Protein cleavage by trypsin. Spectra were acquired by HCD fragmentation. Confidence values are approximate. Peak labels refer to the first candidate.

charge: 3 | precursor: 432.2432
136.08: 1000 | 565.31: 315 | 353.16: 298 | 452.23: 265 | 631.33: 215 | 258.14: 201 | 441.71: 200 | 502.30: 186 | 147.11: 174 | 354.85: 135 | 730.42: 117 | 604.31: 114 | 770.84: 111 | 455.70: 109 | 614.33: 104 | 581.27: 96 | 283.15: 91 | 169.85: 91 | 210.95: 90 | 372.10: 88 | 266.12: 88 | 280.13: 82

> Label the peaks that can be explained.
y(1) +K 147.11, y(4) +NIQ 502.30, y(6) +VE 730.42, b(3) +TNH 353.16, b(4) +V 452.23, b(5) +I 565.31, y(2)-NH3 258.14

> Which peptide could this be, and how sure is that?
TNHVIVENIQK [almost certain, 99%]

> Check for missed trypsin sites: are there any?
None were missed.